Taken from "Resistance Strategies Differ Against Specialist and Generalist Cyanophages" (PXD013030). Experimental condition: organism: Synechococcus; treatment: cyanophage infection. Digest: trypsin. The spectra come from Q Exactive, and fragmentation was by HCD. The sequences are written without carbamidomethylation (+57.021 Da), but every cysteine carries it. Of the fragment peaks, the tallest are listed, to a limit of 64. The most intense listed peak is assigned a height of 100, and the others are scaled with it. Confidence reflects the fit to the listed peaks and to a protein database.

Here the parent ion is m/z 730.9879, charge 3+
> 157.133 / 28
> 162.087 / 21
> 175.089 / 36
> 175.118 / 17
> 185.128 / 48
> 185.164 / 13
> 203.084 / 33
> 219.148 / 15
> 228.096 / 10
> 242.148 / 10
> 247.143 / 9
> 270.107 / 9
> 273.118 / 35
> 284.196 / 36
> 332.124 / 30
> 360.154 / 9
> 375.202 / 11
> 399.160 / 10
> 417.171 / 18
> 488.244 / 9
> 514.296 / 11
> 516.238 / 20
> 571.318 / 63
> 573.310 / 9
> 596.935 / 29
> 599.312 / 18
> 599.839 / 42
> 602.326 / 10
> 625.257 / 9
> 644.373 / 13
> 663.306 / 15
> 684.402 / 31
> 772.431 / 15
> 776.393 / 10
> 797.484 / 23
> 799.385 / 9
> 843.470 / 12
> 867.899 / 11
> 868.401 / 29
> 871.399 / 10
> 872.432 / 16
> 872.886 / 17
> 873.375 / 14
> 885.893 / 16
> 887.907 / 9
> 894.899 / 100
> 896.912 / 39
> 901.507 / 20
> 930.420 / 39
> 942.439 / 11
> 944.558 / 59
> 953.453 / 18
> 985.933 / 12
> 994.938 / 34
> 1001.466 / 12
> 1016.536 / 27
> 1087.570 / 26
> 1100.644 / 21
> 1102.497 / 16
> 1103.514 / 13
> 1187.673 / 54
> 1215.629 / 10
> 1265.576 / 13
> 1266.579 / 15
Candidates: {"AMEAPAAGDAAALAAYNNTFGR plus a calcium ion in place of two protons (+37.947 Da), site not determined": "low"}
Fragment annotation: a2 175.09; y1 175.12; b2 203.08; b3 332.12; y7 871.40; y18-H2O(2+) 885.89; y18(2+) 894.90; y19(2+) 930.42; y8 942.44; y20-H2O(2+) 985.93; y20(2+) 994.94